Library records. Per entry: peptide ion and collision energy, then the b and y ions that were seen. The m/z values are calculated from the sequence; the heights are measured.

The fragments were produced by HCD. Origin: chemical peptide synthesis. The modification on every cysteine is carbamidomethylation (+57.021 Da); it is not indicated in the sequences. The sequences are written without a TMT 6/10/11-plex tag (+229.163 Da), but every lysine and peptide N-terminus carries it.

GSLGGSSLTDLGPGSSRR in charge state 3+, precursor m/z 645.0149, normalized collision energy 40
166.114 1 y2^2
175.119 70 y1
209.630 2 y3^2
253.146 2 y4^2
281.656 2 y5^2
287.192 12 b1
330.183 42 y6^2
331.220 3 y2
358.694 44 y7^2
374.224 28 b2
415.236 100 y8^2
418.252 3 y3
472.749 6 y9^2
487.308 32 b3
505.284 3 y4
523.273 3 y10^2
544.329 31 b4
562.306 7 y5
579.815 2 y11^2
601.351 53 b5
623.331 3 y12^2
659.358 16 y6
666.847 1 y13^2
688.383 67 b6
695.358 2 y14^2
716.380 23 y7
723.868 4 y15^2
775.415 97 b7
780.410 2 y16^2
823.926 3 y17^2
829.464 17 y8
879.963 9 b17^2
888.499 32 b8
944.491 7 y9
989.547 8 b9
1045.538 4 y10
1104.573 63 b10
1158.623 1 y11
1217.657 3 b11
1274.679 3 b12

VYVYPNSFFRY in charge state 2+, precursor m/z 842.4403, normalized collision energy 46
182.081 1 y1
329.239 96 b1
338.182 13 y2
485.251 5 y3
492.302 100 b2
547.259 1 y8^2
591.370 70 b3
632.319 3 y4
719.351 3 y5
754.434 35 b4
833.394 2 y6
930.447 11 y7
965.529 2 b6
1052.561 1 b7
1093.510 3 y8
1192.579 7 y9
1355.642 2 y10

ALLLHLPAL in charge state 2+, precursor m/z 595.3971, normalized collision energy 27
203.139 2 y2
300.192 100 y3
388.755 1 y7^2
389.263 49 b5^2
413.276 11 y4
445.297 2 y8^2
445.805 42 b6^2
494.331 5 b7^2
527.375 4 b3
529.850 19 b8^2
550.335 2 y5
640.460 14 b4
776.503 1 y7
777.518 24 b5
889.587 3 y8
890.602 63 b6

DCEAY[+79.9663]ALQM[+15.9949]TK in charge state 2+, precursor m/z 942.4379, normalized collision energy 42
345.197 77 b1
376.276 100 y1
477.323 43 y2
505.228 34 b2
624.359 3 y3
634.270 64 b3
705.307 59 b4
948.337 44 b5
1019.374 32 b6
1132.458 17 b7
1260.517 6 b8

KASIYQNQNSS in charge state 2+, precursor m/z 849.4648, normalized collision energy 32
193.082 5 y2
307.125 4 y3
435.183 5 y4
511.326 30 b5^2
549.226 4 y5
575.355 58 b6^2
587.428 21 b1
632.377 76 b7^2
658.465 11 b2
677.285 2 y6
696.406 100 b8^2
745.497 14 b3
753.427 82 b9^2
796.943 35 b10^2
858.581 34 b4
1021.645 26 b5
1149.703 26 b6
1263.746 19 b7
1391.805 5 b8

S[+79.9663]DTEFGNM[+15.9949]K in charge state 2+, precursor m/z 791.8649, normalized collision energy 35
376.276 100 y1
397.169 45 b1
512.195 61 b2
523.311 12 y2
637.354 5 y3
694.376 45 y4
742.286 16 b4
841.444 24 y5
889.354 16 b5
1060.419 15 b7
1071.534 22 y7
1186.561 13 y8

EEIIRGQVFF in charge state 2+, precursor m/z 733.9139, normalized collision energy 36
166.086 17 y1
313.155 35 y2
359.213 41 b1
435.766 25 b5^2
464.277 15 b6^2
488.255 63 b2
528.306 50 b7^2
577.840 38 b8^2
601.339 100 b3
651.374 49 b9^2
714.424 96 b4
753.404 14 y6
866.488 16 y7
870.525 6 b5
927.546 20 b6
979.572 37 y8
1055.605 11 b7
1108.615 53 y9
1154.673 12 b8

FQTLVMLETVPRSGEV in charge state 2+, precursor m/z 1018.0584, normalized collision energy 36
377.239 89 b1
505.297 84 b2
606.345 74 b3
644.336 61 y6
719.429 97 b4
743.405 14 y7
818.497 100 b5
822.971 18 b12^2
844.452 59 y8
949.538 66 b6
959.519 33 b15^2
973.495 30 y9
1062.622 28 b7
1086.579 30 y10
1191.665 28 b8
1217.620 74 y11
1316.688 52 y12
1429.772 33 y13
1530.820 34 y14
1658.878 21 y15

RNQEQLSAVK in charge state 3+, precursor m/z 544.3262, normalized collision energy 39
193.639 6 b1^2
250.661 5 b2^2
376.276 70 y1
379.211 43 b4^2
443.241 74 b5^2
475.344 54 y2
499.783 36 b6^2
543.299 43 b7^2
546.381 54 y3
578.817 30 b8^2
628.351 15 b9^2
633.413 100 y4
746.497 26 y5
757.415 10 b4
874.556 9 y6
885.474 8 b5

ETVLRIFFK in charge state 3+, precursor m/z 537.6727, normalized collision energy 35
262.176 1 y2^2
335.710 3 y3^2
359.213 19 b1
376.276 54 y1
414.761 64 b5^2
460.260 20 b2
470.303 5 y5^2
471.303 6 b6^2
523.344 100 y2
526.845 5 y6^2
544.837 8 b7^2
559.329 73 b3
576.379 6 y7^2
618.371 10 b8^2
626.903 45 y8^2
670.413 87 y3
672.413 26 b4
783.497 59 y4
1088.667 2 b7
1235.735 2 b8

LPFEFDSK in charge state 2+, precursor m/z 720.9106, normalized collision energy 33
343.254 100 b1
376.276 8 y1
440.307 2 b2
463.308 42 y2
549.787 9 y7^2
578.335 8 y3
587.375 3 b3
716.418 6 b4
725.403 12 y4
854.446 6 y5
863.486 1 b5
978.513 9 b6
1001.514 3 y6
1098.567 40 y7

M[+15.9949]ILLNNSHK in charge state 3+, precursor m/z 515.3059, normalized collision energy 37
257.171 51 y2^2
300.687 19 y3^2
357.708 9 y4^2
376.276 100 y1
377.206 12 b1
414.730 7 y5^2
471.272 3 y6^2
490.290 33 b2
513.335 63 y2
527.814 3 y7^2
584.356 2 y8^2
584.821 2 b8^2
600.367 28 y3
603.374 36 b3
714.410 12 y4
716.458 14 b4
828.453 11 y5
830.501 11 b5
941.537 6 y6
1031.576 3 b7